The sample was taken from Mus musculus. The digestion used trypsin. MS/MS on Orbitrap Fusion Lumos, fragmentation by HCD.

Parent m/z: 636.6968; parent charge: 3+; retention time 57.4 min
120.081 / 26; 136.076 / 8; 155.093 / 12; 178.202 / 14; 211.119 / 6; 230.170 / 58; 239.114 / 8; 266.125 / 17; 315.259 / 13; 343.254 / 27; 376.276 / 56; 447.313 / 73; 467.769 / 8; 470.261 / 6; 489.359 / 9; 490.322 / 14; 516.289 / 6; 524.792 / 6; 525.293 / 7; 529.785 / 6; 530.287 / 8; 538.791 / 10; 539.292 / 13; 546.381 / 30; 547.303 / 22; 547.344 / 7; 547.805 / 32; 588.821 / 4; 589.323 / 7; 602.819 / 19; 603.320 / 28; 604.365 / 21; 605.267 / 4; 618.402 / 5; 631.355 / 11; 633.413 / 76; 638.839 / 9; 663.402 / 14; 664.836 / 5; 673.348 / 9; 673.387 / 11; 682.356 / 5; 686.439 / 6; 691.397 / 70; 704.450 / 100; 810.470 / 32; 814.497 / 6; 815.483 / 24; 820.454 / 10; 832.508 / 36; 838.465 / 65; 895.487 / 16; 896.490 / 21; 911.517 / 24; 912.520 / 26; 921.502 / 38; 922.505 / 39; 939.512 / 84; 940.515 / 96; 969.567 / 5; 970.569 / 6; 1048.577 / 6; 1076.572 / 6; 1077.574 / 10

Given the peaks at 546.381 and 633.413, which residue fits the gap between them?
The two peaks differ by 87.032; this matches serine (S), residue mass 87.032.

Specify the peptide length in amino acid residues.
It contains 14 residues.

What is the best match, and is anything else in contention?
* [TMT6plex]-LFGGSFTHQASVAK[TMT6plex] - 99%

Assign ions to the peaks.
704.450	y5
940.515	b7 iso1
939.512	b7
633.413	y4
447.313	y2
691.397	b5
838.465	b6
230.170	tag ion
376.276	y1
922.505	b7-H2O iso1
921.502	b7-H2O
832.508	y6
810.470	a6
546.381	y3
603.320	b9++ iso1
343.254	b1
120.081	imm. F
912.520	a7 iso1
815.483	y6-NH3
911.517	a7
604.365	b4
602.819	b9++
266.125	internal HQ
490.322	b2
663.402	a5
539.292	b8++ iso1
315.259	a1
673.387	b5-H2O
538.791	b8++
820.454	b6-H2O
239.114	internal TH
547.344	b3
1076.572	b8
211.119	internal TH-CO
686.439	y5-H2O
1048.577	a8
814.497	y6-H2O
529.785	b8-H2O++
969.567	y7